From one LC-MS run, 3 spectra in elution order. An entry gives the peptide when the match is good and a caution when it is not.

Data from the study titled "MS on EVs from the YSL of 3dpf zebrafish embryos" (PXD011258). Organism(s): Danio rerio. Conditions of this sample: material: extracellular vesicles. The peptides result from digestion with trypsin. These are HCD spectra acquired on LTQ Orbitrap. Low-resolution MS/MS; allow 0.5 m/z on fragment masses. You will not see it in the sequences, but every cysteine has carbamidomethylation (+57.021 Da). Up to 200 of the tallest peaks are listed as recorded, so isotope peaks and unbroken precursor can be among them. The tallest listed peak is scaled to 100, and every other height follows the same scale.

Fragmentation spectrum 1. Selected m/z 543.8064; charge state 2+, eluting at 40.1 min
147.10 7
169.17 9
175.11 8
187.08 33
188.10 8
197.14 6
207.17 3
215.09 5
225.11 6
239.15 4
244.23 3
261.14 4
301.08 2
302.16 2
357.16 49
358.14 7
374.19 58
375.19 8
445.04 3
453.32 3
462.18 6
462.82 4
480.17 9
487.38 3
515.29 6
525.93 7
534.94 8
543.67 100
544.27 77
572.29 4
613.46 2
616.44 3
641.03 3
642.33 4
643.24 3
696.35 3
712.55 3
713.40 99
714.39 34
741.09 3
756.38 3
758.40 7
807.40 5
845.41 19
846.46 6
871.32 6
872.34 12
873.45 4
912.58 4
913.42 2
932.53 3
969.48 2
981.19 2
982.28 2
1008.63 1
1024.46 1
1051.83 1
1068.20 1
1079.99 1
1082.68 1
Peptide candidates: unknown

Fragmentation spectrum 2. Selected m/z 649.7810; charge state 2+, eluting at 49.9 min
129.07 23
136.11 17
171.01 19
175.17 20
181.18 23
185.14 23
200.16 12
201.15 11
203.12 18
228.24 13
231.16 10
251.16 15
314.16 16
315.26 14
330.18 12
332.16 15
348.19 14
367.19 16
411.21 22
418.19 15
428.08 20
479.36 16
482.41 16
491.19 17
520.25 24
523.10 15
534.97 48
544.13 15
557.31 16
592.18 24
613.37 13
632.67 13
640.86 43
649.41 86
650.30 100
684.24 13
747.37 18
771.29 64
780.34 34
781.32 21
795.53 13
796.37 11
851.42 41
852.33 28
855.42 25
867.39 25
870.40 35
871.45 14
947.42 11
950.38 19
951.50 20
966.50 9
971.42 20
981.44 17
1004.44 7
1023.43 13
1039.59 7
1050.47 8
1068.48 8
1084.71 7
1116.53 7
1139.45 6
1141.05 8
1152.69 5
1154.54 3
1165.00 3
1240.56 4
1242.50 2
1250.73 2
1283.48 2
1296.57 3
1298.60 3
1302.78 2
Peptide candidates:
1) DDPTVSAMDGYK 99%
Modified residues: none; Chemical formula: C54H83N13O22S; Cleavages seen: 10 of 11; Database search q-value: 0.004; Protein: CD166 antigen homolog A (alcama, Q90460); Residues: 73-84
Interpreted peaks: y3 at 367.19, y4 at 482.41, y5 at 613.37, y6 at 684.24, y7 at 771.29, y8 at 870.40, y9 at 971.42, y10 at 1068.48, y10^2+ at 534.97, y11^2+ at 592.18, b2 at 231.16, b11 at 1152.69, y1-18 at 129.07, y10-18 at 1050.47, b4-18 at 411.21, a2 at 203.12, parent-18^2+ at 640.86, Y immonium at 136.11, y8 isotope at 871.45

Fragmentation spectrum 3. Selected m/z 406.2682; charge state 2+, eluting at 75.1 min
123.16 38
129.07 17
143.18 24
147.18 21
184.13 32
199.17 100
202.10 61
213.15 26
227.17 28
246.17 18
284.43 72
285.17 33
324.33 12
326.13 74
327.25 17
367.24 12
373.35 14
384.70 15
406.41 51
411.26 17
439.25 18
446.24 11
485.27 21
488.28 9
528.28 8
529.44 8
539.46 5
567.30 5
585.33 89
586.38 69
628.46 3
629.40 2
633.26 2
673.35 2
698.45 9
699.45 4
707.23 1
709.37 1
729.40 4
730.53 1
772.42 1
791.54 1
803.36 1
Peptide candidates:
1) ILPDLIK 80%
Interpreted peaks: y1 at 147.18, y3 at 373.35, y4 at 488.28, y5 at 585.33, y6 at 698.45, b2 at 227.17, b3 at 324.33, b4 at 439.25, y1-18 at 129.07, y5-18 at 567.30, a2 at 199.17, a4 at 411.26, y6 isotope at 699.45